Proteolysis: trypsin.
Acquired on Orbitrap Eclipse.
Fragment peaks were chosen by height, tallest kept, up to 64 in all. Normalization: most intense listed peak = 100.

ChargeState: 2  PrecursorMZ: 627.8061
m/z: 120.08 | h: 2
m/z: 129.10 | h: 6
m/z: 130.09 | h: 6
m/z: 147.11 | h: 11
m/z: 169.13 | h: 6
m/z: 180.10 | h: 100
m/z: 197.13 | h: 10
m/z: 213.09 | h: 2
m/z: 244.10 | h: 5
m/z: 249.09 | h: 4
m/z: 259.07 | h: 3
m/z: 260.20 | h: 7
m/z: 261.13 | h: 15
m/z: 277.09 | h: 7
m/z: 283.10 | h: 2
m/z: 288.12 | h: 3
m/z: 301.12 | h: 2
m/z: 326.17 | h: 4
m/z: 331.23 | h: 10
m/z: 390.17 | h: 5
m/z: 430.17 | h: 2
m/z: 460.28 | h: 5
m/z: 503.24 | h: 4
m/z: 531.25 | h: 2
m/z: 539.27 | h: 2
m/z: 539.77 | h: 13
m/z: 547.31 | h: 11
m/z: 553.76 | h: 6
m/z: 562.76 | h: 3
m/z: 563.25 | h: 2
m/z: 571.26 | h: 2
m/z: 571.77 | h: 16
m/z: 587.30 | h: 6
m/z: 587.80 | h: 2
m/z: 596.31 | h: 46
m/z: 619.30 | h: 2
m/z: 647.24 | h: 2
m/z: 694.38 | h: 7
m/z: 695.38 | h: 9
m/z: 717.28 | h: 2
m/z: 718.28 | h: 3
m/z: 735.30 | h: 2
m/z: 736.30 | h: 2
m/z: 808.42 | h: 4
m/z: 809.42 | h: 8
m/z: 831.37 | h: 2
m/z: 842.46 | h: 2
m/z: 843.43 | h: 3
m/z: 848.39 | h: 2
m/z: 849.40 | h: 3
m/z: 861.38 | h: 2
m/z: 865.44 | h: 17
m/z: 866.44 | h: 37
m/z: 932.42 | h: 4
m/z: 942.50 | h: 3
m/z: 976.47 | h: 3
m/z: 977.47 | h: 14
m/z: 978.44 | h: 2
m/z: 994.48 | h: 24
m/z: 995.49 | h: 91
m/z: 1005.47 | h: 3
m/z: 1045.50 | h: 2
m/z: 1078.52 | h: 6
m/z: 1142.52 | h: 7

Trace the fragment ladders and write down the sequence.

With m/z 627.8061 and charge 2+, the precursor has a neutral mass of 1253.598 Da.

Reading the y ions from the C-terminus, with water plus a proton (19.018) as the start:
y1 147.11: +128.09 = K
y2 260.20: +113.09 = L/I
y3 331.23: +71.03 = A
y4 460.28: +129.05 = E
y5 547.31: +87.03 = S
y6 694.38: +147.07 = F
y7 808.42: +114.04 = N
y8 865.44: +57.02 = G
y9 994.48: +129.04 = E
Mass difference, last y ion to MH+: 260.12 = a gap consistent with L/I + M(+15.99), or P + Y

b ions, from the N-terminus, starting at a proton (1.007):
b2 261.13: +260.12 = a gap consistent with L/I + M(+15.99), or P + Y
b3 390.17: +129.04 = E

Together the steps give <260.12>EGNFSEALK, with each open stretch written as its mass. L stands for leucine or isoleucine, which have the same mass.

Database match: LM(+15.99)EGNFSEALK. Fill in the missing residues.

LM(+15.99) accounts for the 260.12 gap (calc. 260.119).
The whole peptide comes to 1253.596 Da, against 1253.598 measured.

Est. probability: 0.99
Matched peaks: y(1) (147.11), y(2) (260.20), y(3) (331.23), y(4) (460.28), y(5) (547.31), y(6) (694.38), y(7) (808.42), y(8) (865.44), y(9) (994.48), y(10)++ (571.26), b(2) (261.13), b(3) (390.17), y(1)-H2O (129.10), y(1)-NH3 (130.09), y(9)-H2O (976.47), y(10)-CH4SO++ (539.27), b(2)-CH4SO (197.13), b(3)-CH4SO (326.17), internal EGN-H2O (283.10), internal SEA (288.12), internal EGN (301.12), imm(F) (120.08)